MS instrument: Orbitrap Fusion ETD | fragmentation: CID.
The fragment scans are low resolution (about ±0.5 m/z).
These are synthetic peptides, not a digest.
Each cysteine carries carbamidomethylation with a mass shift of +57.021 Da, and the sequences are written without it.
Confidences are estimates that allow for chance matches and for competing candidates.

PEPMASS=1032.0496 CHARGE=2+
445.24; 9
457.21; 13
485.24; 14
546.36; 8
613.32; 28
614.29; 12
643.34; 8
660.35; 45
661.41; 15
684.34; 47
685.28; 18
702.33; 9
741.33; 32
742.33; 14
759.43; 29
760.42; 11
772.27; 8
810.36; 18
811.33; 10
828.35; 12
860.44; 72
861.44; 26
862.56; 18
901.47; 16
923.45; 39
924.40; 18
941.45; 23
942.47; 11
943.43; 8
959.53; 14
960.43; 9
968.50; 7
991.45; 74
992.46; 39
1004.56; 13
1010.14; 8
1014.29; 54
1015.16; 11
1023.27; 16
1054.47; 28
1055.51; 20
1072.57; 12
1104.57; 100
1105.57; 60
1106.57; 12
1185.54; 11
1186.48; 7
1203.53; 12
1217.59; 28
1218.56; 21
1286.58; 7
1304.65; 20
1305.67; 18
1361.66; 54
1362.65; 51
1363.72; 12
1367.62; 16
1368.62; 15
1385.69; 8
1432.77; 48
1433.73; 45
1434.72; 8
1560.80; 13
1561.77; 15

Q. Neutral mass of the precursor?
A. Evaluating 2 × (m/z − 1.00728) gives 2062.085 Da.

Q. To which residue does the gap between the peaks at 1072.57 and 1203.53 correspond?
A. The two peaks differ by 130.96; this matches methionine (M), residue mass 131.04.

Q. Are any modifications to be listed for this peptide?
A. None.

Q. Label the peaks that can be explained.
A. {"445.24": "y4", "485.24": "b4-H2O", "546.36": "y5", "613.32": "b5-H2O", "643.34": "y6-NH3", "660.35": "y6", "661.41": "y6 iso1", "684.34": "b6-H2O", "702.33": "b6", "741.33": "b7-H2O", "759.43": "y7 or b7", "828.35": "b8-H2O", "860.44": "y8", "861.44": "y8 iso1", "941.45": "b9-H2O", "959.53": "b9", "960.43": "b9 iso1", "991.45": "y9", "992.46": "y9 iso1", "1023.27": "parent-H2O(2+)", "1054.47": "b10-H2O", "1072.57": "b10", "1104.57": "y10", "1105.57": "y10 iso1", "1185.54": "b11-H2O", "1203.53": "b11", "1217.59": "y11", "1218.56": "y11 iso1", "1304.65": "y12 or b12", "1361.66": "y13", "1362.65": "y13 iso1", "1385.69": "b13-H2O", "1432.77": "y14", "1433.73": "y14 iso1", "1560.80": "y15", "1561.77": "y15 iso1"}

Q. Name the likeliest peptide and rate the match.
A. EPLYQAGSILMTVNTLQGK (99%)

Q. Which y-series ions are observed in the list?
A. y4, y5, y6, y8, y9, y10, y11, y13, y14 and y15.

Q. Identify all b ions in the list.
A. b6, b9, b10 and b11.

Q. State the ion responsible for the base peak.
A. The ion y10 gives the peak at m/z 1104.57; it corresponds to the last 10 residues (LMTVNTLQGK), charge 1+.

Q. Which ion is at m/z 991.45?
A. m/z 991.45 is assigned as y9, that is, the last 9 residues (MTVNTLQGK), charge 1+.